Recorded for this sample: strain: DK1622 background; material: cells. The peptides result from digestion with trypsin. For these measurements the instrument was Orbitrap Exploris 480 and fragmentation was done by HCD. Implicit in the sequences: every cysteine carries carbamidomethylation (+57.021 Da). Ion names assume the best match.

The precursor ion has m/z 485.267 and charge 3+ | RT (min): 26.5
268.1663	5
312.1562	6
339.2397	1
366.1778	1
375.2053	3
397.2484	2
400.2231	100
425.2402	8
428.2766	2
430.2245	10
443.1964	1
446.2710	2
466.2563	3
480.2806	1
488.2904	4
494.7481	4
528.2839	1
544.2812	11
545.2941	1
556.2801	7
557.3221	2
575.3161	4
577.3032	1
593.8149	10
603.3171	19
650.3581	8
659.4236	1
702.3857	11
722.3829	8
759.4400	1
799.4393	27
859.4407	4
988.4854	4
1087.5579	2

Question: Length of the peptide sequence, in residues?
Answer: A total of 13 residues.

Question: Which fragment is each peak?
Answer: 446.27 (y4); 575.32 (y5); 722.38 (y6); 859.44 (y7); 430.22 (y7++); 988.49 (y8); 494.75 (y8++); 1087.56 (y9); 544.28 (y9++); 593.81 (y10++); 650.36 (y11++); 466.26 (y12+++); 268.17 (b3); 366.18 (int VEH)

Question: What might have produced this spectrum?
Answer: GPLVVEHFESALR (confidence 0.99)
Likely interfering peptide: GIPVDIMPK, 2+, precursor 485.27. Ions: 375.21 (y3); 488.29 (y4); 603.32 (y5); 702.39 (y6); 799.44 (y7)